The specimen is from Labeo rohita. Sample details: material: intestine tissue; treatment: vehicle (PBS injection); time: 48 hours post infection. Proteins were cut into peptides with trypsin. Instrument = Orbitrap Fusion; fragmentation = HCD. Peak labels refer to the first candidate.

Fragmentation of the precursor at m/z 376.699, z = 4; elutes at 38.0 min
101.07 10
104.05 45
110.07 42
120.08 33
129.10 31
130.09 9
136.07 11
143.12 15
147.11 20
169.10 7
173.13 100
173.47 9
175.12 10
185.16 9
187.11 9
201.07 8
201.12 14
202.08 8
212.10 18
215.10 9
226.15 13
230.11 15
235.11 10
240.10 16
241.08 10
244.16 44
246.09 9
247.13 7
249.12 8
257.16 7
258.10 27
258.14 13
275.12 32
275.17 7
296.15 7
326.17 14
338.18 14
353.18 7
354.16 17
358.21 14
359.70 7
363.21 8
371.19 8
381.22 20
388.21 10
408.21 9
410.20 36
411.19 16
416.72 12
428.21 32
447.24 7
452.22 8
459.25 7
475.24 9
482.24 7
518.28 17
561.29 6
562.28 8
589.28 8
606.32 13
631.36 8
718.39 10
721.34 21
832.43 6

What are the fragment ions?
147.11 y1 +K | 244.16 y2 +P | 381.22 y3 +H | 518.28 y4 +H | 631.36 y5 +L | 718.39 y6 +S | 359.70 y6++ | 832.43 y7 +N | 416.72 y7++ | 482.24 y8++ +M | 258.10 b2 +QE | 371.19 b3 +I | 428.21 b4 +G | 562.28 b10++ | 129.10 y1-H2O | 130.09 y1-NH3 | 226.15 y2-H2O | 363.21 y3-H2O | 408.21 y7-NH3++ | 240.10 b2-H2O | 241.08 b2-NH3 | 353.18 b3-H2O | 354.16 b3-NH3 | 410.20 b4-H2O | 101.07 a1 | 230.11 a2 | 173.13 internal-SL-CO | 201.12 internal-SL | 202.08 internal-NS | 246.09 internal-MN | 247.13 internal-HH-CO | 275.12 internal-HH | 338.18 internal-SLH | 388.21 internal-LHH | 452.22 internal-NSLH | 475.24 internal-SLHH | 104.05 M immonium | 110.07 H immonium

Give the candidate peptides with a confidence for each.
QEIGIMNSLHHPK (confidence 0.99)

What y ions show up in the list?
y1, y2, y3, y4, y5, y6, y7 and y8.

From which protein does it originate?
Myosin light chain kinase, smooth muscle (H4Q32_011874, A0ABQ8MKI5), residues 624 to 636.